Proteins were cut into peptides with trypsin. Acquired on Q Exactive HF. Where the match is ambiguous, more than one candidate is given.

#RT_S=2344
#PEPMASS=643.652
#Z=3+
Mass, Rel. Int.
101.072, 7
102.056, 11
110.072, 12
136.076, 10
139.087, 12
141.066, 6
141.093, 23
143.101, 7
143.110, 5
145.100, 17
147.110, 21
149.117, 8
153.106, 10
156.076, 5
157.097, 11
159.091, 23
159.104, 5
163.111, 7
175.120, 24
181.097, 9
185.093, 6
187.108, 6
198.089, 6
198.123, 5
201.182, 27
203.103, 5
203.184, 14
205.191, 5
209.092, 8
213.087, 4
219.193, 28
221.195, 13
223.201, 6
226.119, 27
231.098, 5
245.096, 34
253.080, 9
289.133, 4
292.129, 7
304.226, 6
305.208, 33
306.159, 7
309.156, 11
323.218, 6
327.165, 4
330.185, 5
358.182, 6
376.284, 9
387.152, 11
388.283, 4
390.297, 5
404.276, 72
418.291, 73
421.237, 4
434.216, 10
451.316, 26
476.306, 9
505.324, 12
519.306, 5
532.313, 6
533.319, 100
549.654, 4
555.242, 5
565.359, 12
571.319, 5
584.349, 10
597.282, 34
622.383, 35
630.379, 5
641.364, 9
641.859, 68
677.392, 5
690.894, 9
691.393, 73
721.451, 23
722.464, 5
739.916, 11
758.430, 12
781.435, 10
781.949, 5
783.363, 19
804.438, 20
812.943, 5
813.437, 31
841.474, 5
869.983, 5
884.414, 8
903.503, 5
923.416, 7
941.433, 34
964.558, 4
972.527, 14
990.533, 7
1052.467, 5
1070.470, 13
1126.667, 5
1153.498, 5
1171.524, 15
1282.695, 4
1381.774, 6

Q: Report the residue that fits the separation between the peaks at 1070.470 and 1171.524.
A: With a residue mass of 101.048, threonine (T) matches the gap of 101.054.

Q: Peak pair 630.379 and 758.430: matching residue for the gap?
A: Gap: 128.051 | Match: glutamine (Q) | Residue mass: 128.059

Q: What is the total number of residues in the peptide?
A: It contains 13 residues.

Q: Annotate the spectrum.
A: [(101.072, "imm. Q"), (102.056, "imm. E"), (136.076, "imm. Y"), (159.091, "imm. W"), (175.120, "y1"), (289.133, "y2-NH3"), (306.159, "y2"), (309.156, "internal PQT-H2O"), (327.165, "internal PQT"), (376.284, "a1"), (404.276, "b1"), (434.216, "y3"), (505.324, "a2"), (533.319, "b2"), (597.282, "y4"), (630.379, "b3"), (758.430, "b4"), (783.363, "y5"), (841.474, "b5-H2O"), (884.414, "y6"), (923.416, "y7-H2O"), (941.433, "y7"), (1052.467, "y8-H2O"), (1070.470, "y8"), (1153.498, "y9-H2O"), (1171.524, "y9")]

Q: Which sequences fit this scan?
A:
  [iTRAQ8plex]-VEPQTEGTWYQMR (prob. 99%)

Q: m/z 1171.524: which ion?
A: The ion y9 gives the peak at m/z 1171.524; it corresponds to the last 9 residues (TEGTWYQMR), charge 1+.